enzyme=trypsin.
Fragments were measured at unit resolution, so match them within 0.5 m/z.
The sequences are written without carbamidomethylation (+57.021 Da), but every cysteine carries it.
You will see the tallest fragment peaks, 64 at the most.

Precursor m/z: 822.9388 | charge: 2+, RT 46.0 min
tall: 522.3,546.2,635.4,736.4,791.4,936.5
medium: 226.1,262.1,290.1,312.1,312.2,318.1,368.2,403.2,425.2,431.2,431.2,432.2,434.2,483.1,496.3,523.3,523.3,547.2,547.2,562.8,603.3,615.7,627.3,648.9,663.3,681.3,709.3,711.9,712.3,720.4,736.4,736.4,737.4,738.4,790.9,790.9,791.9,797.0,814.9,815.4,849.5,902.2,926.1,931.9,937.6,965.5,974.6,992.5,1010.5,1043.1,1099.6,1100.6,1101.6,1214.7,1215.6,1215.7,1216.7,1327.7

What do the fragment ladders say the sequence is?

The precursor, m/z 822.9388 with charge state 2+, has neutral mass 1643.863 Da.

y ladder, starting at 19.018 for water plus a proton, read from the C-terminus:
y2 312.2: +293.2 = possibly H + R (order not shown)
y3 425.2: +113.0 = L/I
y4 522.3: +97.1 = P
y5 635.4: +113.1 = L/I
y6 736.4: +101.0 = T
y7 849.5: +113.1 = L/I
y8 936.5: +87.0 = S
y9 1099.6: +163.1 = Y
y10 1214.7: +115.1 = D
y11 1327.7: +113.0 = L/I
MH+ exceeds the last y ion by 317.2, corresponding to possibly M + W (order not shown)

Reading from the N-terminal end, the b series starts at a proton (1.007):
b? 318.1: +317.1 = possibly M + W (order not shown)
b? 431.2: +113.1 = L/I
b? 546.2: +115.0 = D
b? 709.3: +163.1 = Y
b? 1010.5: +301.2 = possibly D + W (order not shown)

Reading, N- to C-terminus: [317.1]LDYSLTLPL[293.2] (unresolved stretches are given as masses). Each L may be isoleucine.

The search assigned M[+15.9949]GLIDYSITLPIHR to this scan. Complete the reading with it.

317.1: M[+15.9949]GL, 317.141 by calculation
293.2: HR, 293.160 by calculation
Whole peptide: calculated 1643.871 Da, measured 1643.863.

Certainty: confident
Identified fragments: a3 at 290.1, y2 at 312.2, b3 at 318.1, a4 at 403.2, y3 at 425.2, b4 at 431.2, y4 at 522.3, y4 isotope at 523.3, b5 at 546.2, b5 isotope at 547.2, y5 at 635.4, a6 at 681.3, b6 at 709.3, y6 at 736.4, parent-NH3++ at 814.9, y7 at 849.5, y8 at 936.5, y8 isotope at 937.6, b9-H2O at 992.5, b9 at 1010.5, y9 at 1099.6, y9 isotope at 1100.6, y10 at 1214.7, y10 isotope at 1215.6, y11 at 1327.7